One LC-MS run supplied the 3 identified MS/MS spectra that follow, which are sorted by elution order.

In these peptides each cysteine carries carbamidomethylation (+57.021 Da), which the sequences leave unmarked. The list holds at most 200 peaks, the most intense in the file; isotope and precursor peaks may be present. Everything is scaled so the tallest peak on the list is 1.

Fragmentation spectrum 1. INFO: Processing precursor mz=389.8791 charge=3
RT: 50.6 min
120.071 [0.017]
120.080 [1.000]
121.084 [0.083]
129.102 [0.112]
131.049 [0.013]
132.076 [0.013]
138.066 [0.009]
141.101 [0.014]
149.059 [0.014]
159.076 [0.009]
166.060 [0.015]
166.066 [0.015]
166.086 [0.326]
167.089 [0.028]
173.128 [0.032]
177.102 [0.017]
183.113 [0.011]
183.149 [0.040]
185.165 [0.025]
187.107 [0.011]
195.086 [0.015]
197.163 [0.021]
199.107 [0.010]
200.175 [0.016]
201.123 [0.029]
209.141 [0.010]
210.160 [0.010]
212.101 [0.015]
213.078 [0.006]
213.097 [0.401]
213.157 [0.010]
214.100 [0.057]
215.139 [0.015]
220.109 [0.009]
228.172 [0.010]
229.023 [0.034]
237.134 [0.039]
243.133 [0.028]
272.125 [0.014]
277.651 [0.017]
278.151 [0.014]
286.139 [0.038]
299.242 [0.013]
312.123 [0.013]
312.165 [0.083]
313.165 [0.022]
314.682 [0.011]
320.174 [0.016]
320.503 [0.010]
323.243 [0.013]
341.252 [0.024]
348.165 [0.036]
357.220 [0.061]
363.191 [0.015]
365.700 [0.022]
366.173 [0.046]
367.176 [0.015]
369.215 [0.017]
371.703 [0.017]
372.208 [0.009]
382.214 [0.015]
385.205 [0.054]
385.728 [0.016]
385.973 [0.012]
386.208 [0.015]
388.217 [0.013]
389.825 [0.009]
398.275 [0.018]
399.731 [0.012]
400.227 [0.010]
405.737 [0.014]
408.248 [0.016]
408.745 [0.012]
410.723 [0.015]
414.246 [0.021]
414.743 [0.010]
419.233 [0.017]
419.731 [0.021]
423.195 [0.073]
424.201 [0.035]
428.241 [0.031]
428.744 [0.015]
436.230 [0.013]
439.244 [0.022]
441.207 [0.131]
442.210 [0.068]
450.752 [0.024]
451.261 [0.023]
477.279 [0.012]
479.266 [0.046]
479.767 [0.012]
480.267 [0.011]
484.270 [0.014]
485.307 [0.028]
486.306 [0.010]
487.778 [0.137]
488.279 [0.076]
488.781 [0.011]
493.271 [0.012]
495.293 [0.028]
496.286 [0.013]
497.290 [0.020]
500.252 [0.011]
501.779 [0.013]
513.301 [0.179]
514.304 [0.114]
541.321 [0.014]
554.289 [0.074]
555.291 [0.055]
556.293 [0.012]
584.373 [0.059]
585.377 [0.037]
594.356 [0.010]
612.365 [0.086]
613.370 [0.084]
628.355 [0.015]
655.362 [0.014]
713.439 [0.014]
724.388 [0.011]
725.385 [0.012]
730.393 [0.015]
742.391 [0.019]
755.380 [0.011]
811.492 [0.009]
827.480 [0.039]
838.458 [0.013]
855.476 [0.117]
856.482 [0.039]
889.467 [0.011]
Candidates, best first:
  KRQQSLGGFF, probability 0.99
Error: -3.6 ppm
From protein: Breast carcinoma-amplified sequence 1 (BCAS1, O75363)
Taxon: Homo sapiens
Peaks accounted for: 166.086 -> y(1), 755.380 -> y(7), 541.321 -> b(4), 628.355 -> b(5), 314.682 -> b(5)(2+), 399.731 -> b(7)(2+), 855.476 -> b(8), 428.241 -> b(8)(2+), 501.779 -> b(9)(2+), 838.458 -> b(8)-NH3, 419.233 -> b(8)-H2O(2+), 419.731 -> b(8)-NH3(2+), 493.271 -> b(9)-NH3(2+), 827.480 -> a(8), 120.080 -> imm F, 121.084 -> imm F 13C, 167.089 -> y(1) 13C, 428.744 -> b(8)(2+) 13C, 856.482 -> b(8) 13C
Likely interfering peptide: KVLGDVIEVHG/3 at m/z 389.22, with 213.097 -> y(2), 228.172 -> b(2), 312.165 -> y(3), 341.252 -> b(3), 398.275 -> b(4), 441.207 -> y(4), 513.301 -> b(5)

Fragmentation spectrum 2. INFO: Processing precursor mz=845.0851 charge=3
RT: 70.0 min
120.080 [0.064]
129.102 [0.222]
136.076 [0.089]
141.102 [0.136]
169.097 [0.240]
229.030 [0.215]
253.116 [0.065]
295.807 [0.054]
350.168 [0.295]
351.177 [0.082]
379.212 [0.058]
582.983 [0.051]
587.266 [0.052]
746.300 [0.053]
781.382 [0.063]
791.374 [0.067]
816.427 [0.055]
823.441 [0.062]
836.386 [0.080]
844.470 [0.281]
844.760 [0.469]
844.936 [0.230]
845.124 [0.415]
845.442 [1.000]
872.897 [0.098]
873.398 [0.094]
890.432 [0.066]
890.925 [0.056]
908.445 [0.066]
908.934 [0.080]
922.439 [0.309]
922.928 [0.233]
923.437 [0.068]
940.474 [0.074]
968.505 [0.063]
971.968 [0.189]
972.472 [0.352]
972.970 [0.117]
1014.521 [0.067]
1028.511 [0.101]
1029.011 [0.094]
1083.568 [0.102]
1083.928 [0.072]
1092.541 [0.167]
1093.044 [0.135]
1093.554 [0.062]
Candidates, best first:
  KAVSPENM[+15.9949]VTFSENHGVVIQPAY, probability 0.90
Error: +0.6 ppm
From protein: OX-2 membrane glycoprotein (CD200, P41217)
Taxon: Homo sapiens
Peaks accounted for: 253.116 -> y(2), 350.168 -> y(3), 781.382 -> y(14)(2+), 972.472 -> b(9), 872.897 -> b(16)(2+), 922.439 -> b(17)(2+), 971.968 -> b(18)(2+), 1028.511 -> b(19)(2+), 1092.541 -> b(20)(2+), 141.102 -> b(3)-H2O(2+), 169.097 -> int. PA, 120.080 -> imm F, 136.076 -> imm Y, 873.398 -> b(16)(2+) 13C, 1029.011 -> b(19)(2+) 13C, 1093.044 -> b(20)(2+) 13C, 1093.554 -> b(20)(2+) 13C2

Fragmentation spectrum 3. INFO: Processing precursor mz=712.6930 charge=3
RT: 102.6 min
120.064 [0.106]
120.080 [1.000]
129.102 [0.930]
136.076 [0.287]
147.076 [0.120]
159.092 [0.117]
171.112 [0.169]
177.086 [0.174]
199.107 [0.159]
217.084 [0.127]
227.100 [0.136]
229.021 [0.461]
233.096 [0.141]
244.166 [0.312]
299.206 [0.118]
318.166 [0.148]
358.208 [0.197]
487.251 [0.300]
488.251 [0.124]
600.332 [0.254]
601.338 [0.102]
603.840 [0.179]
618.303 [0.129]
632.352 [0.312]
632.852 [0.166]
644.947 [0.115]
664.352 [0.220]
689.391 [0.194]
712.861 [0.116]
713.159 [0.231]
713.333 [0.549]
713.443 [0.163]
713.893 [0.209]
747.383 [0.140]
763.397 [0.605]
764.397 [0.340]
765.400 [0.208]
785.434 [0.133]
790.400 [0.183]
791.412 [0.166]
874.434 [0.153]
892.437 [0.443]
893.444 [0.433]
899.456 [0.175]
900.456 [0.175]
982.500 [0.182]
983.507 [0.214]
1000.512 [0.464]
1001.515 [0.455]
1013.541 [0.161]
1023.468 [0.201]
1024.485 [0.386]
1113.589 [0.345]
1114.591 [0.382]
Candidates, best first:
  KGIIWGEDTLMEYLENPK, probability 0.99
Error: -1.7 ppm
From protein: Cytochrome c (CYCS, P99999)
Taxon: Homo sapiens
Peaks accounted for: 244.166 -> y(2), 358.208 -> y(3), 487.251 -> y(4), 600.332 -> y(5), 763.397 -> y(6), 892.437 -> y(7), 1023.468 -> y(8), 299.206 -> b(3), 899.456 -> b(8), 1000.512 -> b(9), 1113.589 -> b(10), 129.102 -> y(1)-H2O, 874.434 -> y(7)-H2O, 982.500 -> b(9)-H2O, 136.076 -> imm Y, 159.092 -> imm W, 488.251 -> y(4) 13C, 601.338 -> y(5) 13C, 764.397 -> y(6) 13C, 765.400 -> y(6) 13C2, 893.444 -> y(7) 13C, 900.456 -> b(8) 13C, 983.507 -> b(9)-H2O 13C, 1001.515 -> b(9) 13C, 1114.591 -> b(10) 13C

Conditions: Species of origin: Homo sapiens. For digestion, Lys-N was used. The measurements used Orbitrap Eclipse as the mass spectrometer and HCD for fragmentation.